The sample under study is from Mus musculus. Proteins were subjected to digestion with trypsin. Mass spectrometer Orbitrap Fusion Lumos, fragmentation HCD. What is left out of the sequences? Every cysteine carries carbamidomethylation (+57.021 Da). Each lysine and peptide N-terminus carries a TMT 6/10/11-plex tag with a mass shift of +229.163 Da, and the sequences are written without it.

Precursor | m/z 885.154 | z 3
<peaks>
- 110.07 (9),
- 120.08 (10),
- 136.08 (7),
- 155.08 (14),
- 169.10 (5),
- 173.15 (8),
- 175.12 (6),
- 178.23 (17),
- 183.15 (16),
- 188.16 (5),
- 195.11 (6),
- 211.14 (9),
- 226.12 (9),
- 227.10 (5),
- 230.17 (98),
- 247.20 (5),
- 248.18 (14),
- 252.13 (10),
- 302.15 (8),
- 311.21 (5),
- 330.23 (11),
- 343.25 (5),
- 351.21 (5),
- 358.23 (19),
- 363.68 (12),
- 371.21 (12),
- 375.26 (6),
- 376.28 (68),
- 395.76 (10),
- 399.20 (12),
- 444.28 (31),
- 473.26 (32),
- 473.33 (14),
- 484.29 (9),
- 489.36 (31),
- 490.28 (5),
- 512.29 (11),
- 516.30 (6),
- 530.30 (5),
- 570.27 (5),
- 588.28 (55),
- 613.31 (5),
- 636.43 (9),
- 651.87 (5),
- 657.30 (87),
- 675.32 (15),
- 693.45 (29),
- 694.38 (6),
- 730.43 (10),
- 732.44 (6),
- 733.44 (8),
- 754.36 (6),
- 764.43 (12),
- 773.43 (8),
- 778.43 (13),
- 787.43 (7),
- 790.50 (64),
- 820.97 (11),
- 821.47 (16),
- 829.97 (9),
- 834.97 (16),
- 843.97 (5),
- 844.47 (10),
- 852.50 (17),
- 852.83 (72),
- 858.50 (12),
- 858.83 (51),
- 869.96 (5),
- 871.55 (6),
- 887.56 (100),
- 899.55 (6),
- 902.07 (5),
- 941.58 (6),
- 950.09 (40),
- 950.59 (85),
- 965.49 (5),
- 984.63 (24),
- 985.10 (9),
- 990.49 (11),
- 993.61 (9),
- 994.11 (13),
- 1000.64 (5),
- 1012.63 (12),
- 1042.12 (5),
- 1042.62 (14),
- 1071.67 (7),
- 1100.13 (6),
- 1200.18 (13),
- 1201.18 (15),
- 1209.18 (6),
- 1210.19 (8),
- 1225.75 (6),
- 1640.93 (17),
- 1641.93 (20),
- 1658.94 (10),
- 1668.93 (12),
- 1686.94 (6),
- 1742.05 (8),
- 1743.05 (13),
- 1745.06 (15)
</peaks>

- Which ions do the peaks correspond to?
  376.28,y1
489.36,y2
636.43,y3
693.45,y4
790.50,y5
395.76,y5(2+)
887.56,y6
444.28,y6(2+)
1000.64,y7
1225.75,y10
950.09,y16(2+)
358.23,b1
473.26,b2
588.28,b3
941.58,y16-NH3(2+)
1042.12,y18-H3PO4(2+)
570.27,b3-H2O
657.30,b4-H3PO4
754.36,b5-H3PO4
694.38,b11-H3PO4(2+)
778.43,b13-H3PO4(2+)
1668.93,b14-H3PO4
834.97,b14-H3PO4(2+)
330.23,a1
852.50,precursor-H3PO4(3+)
155.08,int GP
169.10,int PA
183.15,int PI-CO
195.11,int PP
211.14,int PI
226.12,int GPA
252.13,int PPG
302.15,int PGF
351.21,int PPR
399.20,int PPGF
512.29,int PPGFI
120.08,imm F
230.17,tag ion
950.59,y16(2+) 13C

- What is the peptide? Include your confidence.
  - QDDS(+79.97)PPRPIIGPALPPGFIK: almost certain, 99%

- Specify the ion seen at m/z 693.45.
  m/z 693.45 is labelled y4, which refers to the last 4 residues (GFIK), charge 1+.

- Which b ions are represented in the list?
  b1, b2 and b3.

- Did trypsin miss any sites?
  Zero missed sites.